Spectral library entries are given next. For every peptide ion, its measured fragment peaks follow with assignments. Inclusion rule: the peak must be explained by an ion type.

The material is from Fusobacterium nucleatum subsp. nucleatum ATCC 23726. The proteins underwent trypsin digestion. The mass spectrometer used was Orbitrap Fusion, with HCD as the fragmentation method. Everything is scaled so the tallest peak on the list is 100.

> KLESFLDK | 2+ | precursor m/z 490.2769
m/z 102.055 (11) <Imm-E>
m/z 120.081 (31) <Imm-F>
m/z 129.102 (100) <y1-18>
m/z 130.086 (46) <y1-17>
m/z 147.113 (58) <y1>
m/z 242.187 (6) <b2>
m/z 262.140 (19) <y2>
m/z 330.166 (6) <internal LES>
m/z 346.141 (11) <internal ESF-18>
m/z 364.152 (6) <internal ESF>
m/z 375.224 (9) <y3>
m/z 609.326 (10) <y5>
m/z 738.370 (15) <y6>
m/z 851.452 (15) <y7>
ID confidence: very likely
Next best: KIFSEIDK - long shot

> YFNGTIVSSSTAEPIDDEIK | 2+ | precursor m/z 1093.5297
m/z 183.149 (7) <internal PI-28>
m/z 211.144 (6) <internal PI>
m/z 215.139 (7) <internal TI>
m/z 243.134 (5) <internal EI>
m/z 255.109 (24) <internal NGT-18>
m/z 260.197 (12) <y2>
m/z 262.119 (6) <internal FN>
m/z 273.120 (10) <internal NGT>
m/z 283.145 (26) <a2>
m/z 311.139 (16) <b2>
m/z 319.141 (6) <internal FNG>
m/z 326.172 (10) <internal PID>
m/z 360.104 (10) <internal DDE>
m/z 371.229 (9) <y3-18>
m/z 386.205 (5) <internal NGTI>
m/z 389.241 (6) <y3>
m/z 425.182 (7) <b3>
m/z 441.199 (20) <internal PIDD>
m/z 504.268 (17) <y4>
m/z 565.242 (17) <b5-18>
m/z 570.242 (33) <internal PIDDE>
m/z 619.294 (25) <y5>
m/z 678.326 (9) <b6-18>
m/z 683.325 (12) <internal PIDDEI>
m/z 811.422 (7) <y7-18>
m/z 829.432 (100) <y7>
m/z 940.464 (10) <y8-18>
m/z 958.473 (13) <y8>
m/z 1029.512 (13) <y9>
m/z 1130.560 (9) <y10>
m/z 1217.590 (12) <y11>
m/z 1304.628 (10) <y12>
m/z 1391.656 (27) <y13>
m/z 1472.719 (5) <y14-18>
m/z 1490.724 (22) <y14>
m/z 1603.803 (5) <y15>
m/z 1604.811 (6) <y15 isotope>
ID confidence: near certain